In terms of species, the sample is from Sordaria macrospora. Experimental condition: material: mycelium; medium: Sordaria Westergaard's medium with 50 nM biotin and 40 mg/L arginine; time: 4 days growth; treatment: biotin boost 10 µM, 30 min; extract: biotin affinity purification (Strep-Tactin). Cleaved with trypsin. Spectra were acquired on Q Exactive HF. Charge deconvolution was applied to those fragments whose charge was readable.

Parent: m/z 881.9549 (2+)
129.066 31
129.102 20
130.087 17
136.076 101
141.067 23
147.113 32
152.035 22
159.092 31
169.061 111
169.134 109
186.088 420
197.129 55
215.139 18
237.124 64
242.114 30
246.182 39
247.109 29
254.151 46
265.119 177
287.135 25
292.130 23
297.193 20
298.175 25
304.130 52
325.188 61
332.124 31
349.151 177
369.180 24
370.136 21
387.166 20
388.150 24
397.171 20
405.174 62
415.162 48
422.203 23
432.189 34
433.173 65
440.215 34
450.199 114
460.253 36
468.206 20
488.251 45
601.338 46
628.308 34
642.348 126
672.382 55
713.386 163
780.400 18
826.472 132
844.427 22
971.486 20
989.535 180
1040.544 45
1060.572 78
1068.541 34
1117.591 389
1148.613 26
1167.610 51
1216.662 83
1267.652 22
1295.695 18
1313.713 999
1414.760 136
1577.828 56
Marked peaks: y1 +K 147.11, y2 +V 246.18, y6 642.35, y7 +A 713.39, y8 +L 826.47, y9 +Y 989.54, y10 +A 1060.57, y11 +G 1117.59, y12 +V 1216.66, y13 +P 1313.71, y14 +T 1414.76, y15 +Y 1577.83, b2 +GQ 186.09, b3 +Y 349.15, b4 +T 450.20, y1-H2O 129.10, y1-NH3 130.09, y13-H2O 1295.70, b2-NH3 169.06, b3-NH3 332.12, b4-H2O 432.19, b4-NH3 433.17, b6-H2O 628.31, a4 422.20, int. GA 129.07, int. PV-CO 169.13, int. PV 197.13, int. YT-CO 237.12, int. YT-H2O 247.11, int. PVG 254.15, int. YT 265.12, int. QY 292.13, int. TPV 298.18, int. PVGA 325.19, int. GD[-18.0106]EI 397.17, int. PVGAY 488.25, int. PVGAYL 601.34, imm. Y 136.08
Shortlist:
1. GQYTPVGAYLAGD[-18.0106]EIVK - 0.70
2. GQYTPVGAYLAGDE[-18.0106]IVK - 0.15
The peaks do not settle the modification site.
Protein: Pyruvate carboxylase (SMACR_05967, A0A8S8ZUM7); Residues: 75-91; Neutral mass: 1761.895 Da